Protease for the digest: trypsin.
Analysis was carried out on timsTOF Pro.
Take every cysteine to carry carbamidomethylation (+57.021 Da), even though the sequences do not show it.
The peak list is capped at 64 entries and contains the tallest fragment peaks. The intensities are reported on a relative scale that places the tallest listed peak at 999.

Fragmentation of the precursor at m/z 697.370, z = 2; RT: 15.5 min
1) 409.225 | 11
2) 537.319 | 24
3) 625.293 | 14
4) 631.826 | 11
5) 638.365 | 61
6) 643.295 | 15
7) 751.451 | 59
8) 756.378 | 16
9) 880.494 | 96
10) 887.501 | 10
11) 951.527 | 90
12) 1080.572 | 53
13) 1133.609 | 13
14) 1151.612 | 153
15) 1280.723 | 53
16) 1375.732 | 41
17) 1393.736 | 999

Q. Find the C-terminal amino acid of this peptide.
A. Lysine, K.

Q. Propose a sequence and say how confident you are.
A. LEAEAEITAYRK (prob. 0.99)

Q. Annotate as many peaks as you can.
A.
mz,ion
537.319,y4+
625.293,b6-H2O+
631.826,y11-H2O++
638.365,y5+
643.295,b6+
751.451,y6+
756.378,b7+
880.494,y7+
951.527,y8+
1080.572,y9+
1133.609,y10-H2O+
1151.612,y10+
1393.736,precursor+

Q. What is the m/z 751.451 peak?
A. At m/z 751.451 the ion is y6+, which denotes the last 6 residues (ITAYRK), charge 1+.

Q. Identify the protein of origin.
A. V-type proton ATPase subunit G (AM587_10006518, W2G8G5), residues 37 to 48 (shared; other genes: 1).

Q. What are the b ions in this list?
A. b6 and b7.